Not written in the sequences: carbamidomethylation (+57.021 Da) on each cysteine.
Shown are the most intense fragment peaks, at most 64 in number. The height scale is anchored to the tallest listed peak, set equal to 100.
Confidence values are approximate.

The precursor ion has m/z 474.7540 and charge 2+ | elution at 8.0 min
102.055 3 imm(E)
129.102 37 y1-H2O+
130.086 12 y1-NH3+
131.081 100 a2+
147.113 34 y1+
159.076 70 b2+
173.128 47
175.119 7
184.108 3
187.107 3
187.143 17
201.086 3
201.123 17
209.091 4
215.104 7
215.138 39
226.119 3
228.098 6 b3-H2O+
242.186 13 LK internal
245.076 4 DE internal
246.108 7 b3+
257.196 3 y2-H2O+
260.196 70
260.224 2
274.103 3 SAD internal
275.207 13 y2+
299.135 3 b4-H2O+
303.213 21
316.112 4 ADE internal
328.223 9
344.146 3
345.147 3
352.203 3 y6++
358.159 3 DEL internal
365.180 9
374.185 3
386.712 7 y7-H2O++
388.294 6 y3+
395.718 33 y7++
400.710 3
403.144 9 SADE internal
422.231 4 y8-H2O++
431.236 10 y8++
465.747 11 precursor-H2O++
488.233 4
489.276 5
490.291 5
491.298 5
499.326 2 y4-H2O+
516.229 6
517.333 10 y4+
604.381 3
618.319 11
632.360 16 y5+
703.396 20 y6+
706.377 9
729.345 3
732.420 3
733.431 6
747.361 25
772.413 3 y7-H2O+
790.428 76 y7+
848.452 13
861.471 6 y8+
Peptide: SASADELKK (0.99)
PTMs: none
Molecular formula: C39H69N11O16
Neutral mass: 947.493 Da
Residues the ladder does not order: none

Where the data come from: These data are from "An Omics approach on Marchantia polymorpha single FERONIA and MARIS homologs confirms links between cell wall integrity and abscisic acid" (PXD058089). The sample was prepared from Marchantia polymorpha. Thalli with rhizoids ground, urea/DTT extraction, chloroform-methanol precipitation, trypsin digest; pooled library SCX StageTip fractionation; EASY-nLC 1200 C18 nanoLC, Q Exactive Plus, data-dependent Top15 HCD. Conditions of this sample: run type: fraction series; material: thallus with rhizoids; pooled conditions: Tak-1, Tak-2, Mpfer-1, Mpmri-1; extract: strong cation exchange fractionation; fraction: SCX fraction 6. Proteolytic enzyme: trypsin. Instrument: Q Exactive Plus, HCD.